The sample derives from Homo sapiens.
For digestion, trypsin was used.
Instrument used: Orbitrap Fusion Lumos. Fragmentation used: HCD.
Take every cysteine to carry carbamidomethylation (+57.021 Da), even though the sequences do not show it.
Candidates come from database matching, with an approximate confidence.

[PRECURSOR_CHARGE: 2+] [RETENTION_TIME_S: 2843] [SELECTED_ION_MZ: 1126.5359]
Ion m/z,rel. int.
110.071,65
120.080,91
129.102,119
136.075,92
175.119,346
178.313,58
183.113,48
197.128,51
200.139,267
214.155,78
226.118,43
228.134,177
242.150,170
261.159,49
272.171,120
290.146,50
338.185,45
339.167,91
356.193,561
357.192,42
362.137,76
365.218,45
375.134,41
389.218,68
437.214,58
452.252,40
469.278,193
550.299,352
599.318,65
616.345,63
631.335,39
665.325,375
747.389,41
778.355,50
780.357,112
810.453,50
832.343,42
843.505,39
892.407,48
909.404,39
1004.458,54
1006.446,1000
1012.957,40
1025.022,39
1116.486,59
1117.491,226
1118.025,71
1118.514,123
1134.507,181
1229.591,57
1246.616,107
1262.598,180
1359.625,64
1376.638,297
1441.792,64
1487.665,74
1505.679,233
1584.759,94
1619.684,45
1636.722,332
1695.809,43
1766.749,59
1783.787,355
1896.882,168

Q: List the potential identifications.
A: NLQLFMENKQPEDDLFDR [0.99]

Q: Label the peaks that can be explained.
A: 175.119 = y1, 290.146 = y2, 437.214 = y3, 550.299 = y4, 665.325 = y5, 780.357 = y6, 909.404 = y7, 1006.446 = y8, 1134.507 = y9, 1262.598 = y10, 1376.638 = y11, 1505.679 = y12, 1636.722 = y13, 1783.787 = y14, 892.407 = y14(2+), 1896.882 = y15, 228.134 = b2, 356.193 = b3, 469.278 = b4, 616.345 = b5, 747.389 = b6, 1246.616 = b10, 1116.486 = y9-H2O, 1117.491 = y9-NH3, 1359.625 = y11-NH3, 1487.665 = y12-H2O, 1619.684 = y13-NH3, 1766.749 = y14-NH3, 1004.458 = y16-NH3(2+), 338.185 = b3-H2O, 339.167 = b3-NH3, 452.252 = b4-NH3, 599.318 = b5-NH3, 1229.591 = b10-NH3, 200.139 = a2, 1118.025 = precursor-NH3(2+), 214.155 = LQ-CO internal, 226.118 = QP internal, 242.150 = LQ internal, 261.159 = LF internal, 375.134 = MEN internal, 389.218 = QLF internal, 120.080 = imm. F

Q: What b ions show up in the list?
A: b2, b3, b4, b5, b6 and b10.

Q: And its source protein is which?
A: DNA topoisomerase 1 (TOP1, P11387), residues 550 to 567.

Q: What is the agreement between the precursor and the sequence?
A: The mass error is -0.3 ppm, as the calculated m/z is 1126.5362.